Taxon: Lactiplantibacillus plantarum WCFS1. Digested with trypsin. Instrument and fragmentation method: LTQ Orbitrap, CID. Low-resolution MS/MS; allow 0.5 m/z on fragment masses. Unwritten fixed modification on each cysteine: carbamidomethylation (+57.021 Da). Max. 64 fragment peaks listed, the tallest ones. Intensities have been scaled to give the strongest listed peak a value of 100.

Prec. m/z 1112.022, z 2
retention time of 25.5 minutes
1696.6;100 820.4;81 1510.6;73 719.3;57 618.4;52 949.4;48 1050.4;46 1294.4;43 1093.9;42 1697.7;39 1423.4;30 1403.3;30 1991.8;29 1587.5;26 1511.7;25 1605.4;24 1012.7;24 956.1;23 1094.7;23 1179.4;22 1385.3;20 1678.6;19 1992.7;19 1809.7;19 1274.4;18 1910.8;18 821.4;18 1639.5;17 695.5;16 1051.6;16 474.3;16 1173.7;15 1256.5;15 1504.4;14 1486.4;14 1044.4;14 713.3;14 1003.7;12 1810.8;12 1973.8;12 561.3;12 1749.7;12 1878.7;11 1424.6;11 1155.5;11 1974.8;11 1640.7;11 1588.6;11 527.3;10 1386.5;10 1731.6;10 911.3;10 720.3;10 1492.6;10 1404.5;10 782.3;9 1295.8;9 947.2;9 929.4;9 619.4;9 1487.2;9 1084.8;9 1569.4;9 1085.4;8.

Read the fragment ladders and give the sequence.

The precursor ion at m/z 1112.022 carries charge 2+, so its neutral mass is 2222.029 Da.

y ions in order from the C-terminus, measured from water plus a proton (19.018):
y(n) 474.3: +455.3 = a stretch that the mass alone does not identify
y(n) 561.3: +87.0 = S
y(n) 618.4: +57.1 = G
y(n) 719.3: +100.9 = T
y(n) 949.4: +230.1 = a gap that could be D + D, or E + T, or M + V
y(n) 1050.4: +101.0 = T
y(n) 1179.4: +129.0 = E
y(n) 1294.4: +115.0 = D
y(n) 1423.4: +129.0 = E
y(n) 1510.6: +87.2 = S
y(n) 1639.5: +128.9 = E
y(n) 1696.6: +57.1 = G
y(n) 1809.7: +113.1 = L/I
y(n) 1910.8: +101.1 = T
Taking the last y ion from MH+ leaves 312.2 = tentatively R + R

b series | from N-terminus | start H+ (1.007):
b(n) 527.3: +526.3 = a stretch that the mass alone does not identify
b(n) 713.3: +186.0 = a gap that could be W, or A + D, or E + G, or S + V
b(n) 929.4: +216.1 = a gap that could be D + T, or E + S
b(n) 1044.4: +115.0 = D
b(n) 1274.4: +230.0 = a gap that could be D + D, or E + T, or M + V
b(n) 1504.4: +230.0 = a gap that could be D + D, or E + T, or M + V
b(n) 1605.4: +101.0 = T
b(n) 1749.7: +144.3 = a gap that could be G + S
b(n) 1878.7: +129.0 = E
b(n) 1991.8: +113.1 = L/I
Going from the last b ion to the whole peptide (MH+ minus water): 213.2 = a gap that could be G + R, or N + V

Combined: [312.2 Da]TLGESEDET[230.0 Da]TGSEL[213.2 Da]. These steps give only the mass of each gap. L = Leu or Ile.

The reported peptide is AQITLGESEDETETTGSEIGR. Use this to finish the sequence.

Gap 312.2 -> AQI (312.180)
Gap 230.0 -> ET (230.090)
Gap 213.2 -> GR (213.123)
Peptide mass: 2222.019 Da (calculated).

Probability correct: 99%
Assigned peaks: 474.3 = y(4), 561.3 = y(5), 618.4 = y(6), 719.3 = y(7), 949.4 = y(9), 1050.4 = y(10), 1179.4 = y(11), 1294.4 = y(12), 1423.4 = y(13), 1510.6 = y(14), 1639.5 = y(15), 1696.6 = y(16), 1809.7 = y(17), 1910.8 = y(18), 956.1 = y(18) 2+, 1012.7 = y(19) 2+, 527.3 = b(5), 713.3 = b(7), 929.4 = b(9), 1044.4 = b(10), 1274.4 = b(12), 1504.4 = b(14), 1605.4 = b(15), 1749.7 = b(17), 1878.7 = b(18), 1991.8 = b(19), 1492.6 = y(14)-H2O, 1678.6 = y(16)-H2O, 782.3 = b(8)-H2O, 911.3 = b(9)-H2O, 1155.5 = b(11)-H2O, 1256.5 = b(12)-H2O, 1587.5 = b(15)-H2O, 1731.6 = b(17)-H2O, 1973.8 = b(19)-H2O, 820.4 = y(8) or y(15) 2+, 619.4 = y(6) 13C, 720.3 = y(7) 13C, 1051.6 = y(10) 13C, 1511.7 = y(14) 13C, 1697.7 = y(16) 13C, 1810.8 = y(17) 13C, 1992.7 = b(19) 13C